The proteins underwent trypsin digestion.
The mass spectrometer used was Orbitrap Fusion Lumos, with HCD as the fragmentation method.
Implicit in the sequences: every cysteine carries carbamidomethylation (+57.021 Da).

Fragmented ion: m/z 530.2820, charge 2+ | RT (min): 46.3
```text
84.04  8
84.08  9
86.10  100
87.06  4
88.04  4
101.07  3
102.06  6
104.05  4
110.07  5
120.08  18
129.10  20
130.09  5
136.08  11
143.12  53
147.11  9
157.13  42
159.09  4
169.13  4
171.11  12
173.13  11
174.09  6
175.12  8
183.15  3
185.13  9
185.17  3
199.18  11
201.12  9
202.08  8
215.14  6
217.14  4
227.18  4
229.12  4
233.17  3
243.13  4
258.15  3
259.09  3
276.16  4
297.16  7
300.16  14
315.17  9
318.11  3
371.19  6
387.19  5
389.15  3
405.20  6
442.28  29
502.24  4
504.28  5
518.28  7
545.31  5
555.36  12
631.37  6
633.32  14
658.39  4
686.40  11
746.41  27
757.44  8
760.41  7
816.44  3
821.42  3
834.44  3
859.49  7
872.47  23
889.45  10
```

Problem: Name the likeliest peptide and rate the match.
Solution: {"GLEELIEEK": "confident, 99%"}

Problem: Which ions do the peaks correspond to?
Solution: 84.04 E-18 immonium; 84.08 K-17 immonium; 86.10 L/I immonium; 102.06 E immonium; 129.10 y1-18; 130.09 y1-17; 143.12 a2; 147.11 y1; 171.11 b2; 258.15 y2-18; 276.16 y2; 300.16 b3; 387.19 y3-18; 405.20 y3; 518.28 y4; 631.37 y5; 760.41 y6; 889.45 y7

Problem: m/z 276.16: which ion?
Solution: m/z 276.16 is identified as y2, representing the last 2 residues (EK), charge 1+.

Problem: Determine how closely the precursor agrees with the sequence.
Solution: -0.1 ppm, based on a calculated m/z of 530.2821.

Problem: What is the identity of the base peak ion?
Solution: Peak m/z 86.10 -> L/I immonium: the immonium ion of leucine or isoleucine.

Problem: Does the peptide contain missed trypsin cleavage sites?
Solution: It has none.